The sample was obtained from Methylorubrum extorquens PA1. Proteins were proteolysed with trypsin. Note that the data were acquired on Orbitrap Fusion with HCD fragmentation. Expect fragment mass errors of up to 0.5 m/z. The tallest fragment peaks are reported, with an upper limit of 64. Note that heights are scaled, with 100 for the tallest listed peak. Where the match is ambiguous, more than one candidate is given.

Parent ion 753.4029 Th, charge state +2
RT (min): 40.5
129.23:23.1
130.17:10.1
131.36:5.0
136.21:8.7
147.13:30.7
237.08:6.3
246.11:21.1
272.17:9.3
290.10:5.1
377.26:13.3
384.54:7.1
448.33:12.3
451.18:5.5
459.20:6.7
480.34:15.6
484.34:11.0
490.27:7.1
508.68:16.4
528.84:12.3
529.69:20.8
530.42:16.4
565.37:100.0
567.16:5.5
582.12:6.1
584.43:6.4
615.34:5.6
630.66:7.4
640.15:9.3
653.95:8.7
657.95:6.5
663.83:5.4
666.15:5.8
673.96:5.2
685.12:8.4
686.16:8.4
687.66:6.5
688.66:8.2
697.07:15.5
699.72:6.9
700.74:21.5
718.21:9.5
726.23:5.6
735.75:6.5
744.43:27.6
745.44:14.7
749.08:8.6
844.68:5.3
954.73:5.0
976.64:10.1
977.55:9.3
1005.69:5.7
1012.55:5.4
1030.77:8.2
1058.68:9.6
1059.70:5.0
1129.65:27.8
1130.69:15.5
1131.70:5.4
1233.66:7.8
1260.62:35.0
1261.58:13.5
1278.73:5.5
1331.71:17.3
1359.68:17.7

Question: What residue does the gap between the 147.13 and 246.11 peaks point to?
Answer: gap=98.98; residue=valine (V); residue mass=99.07

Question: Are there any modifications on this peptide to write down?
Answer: Yes, the peptide is modified: carbamidomethylation on C8.

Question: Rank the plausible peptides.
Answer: LPYRPATC(cam)VAMVK 0.99

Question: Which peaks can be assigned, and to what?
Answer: y1-H2O 129.23, immonium Y 136.21, y1 147.13, y2 246.11, y3 377.26, y4 448.33, b4 530.42, b10++ 565.37, y10++ 567.16, y12++ 697.07, p-H2O++ 744.43, y9 976.64, b9 1058.68, b9 isotope 1059.70, b10 1129.65, b10 isotope 1130.69, b11 1260.62, b11 isotope 1261.58, y11-NH3 1278.73, a12 1331.71, b12 1359.68

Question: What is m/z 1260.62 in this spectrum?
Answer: m/z: 1260.62 | Ion: b11 | Description: the first 11 residues (LPYRPATCVAM), charge 1+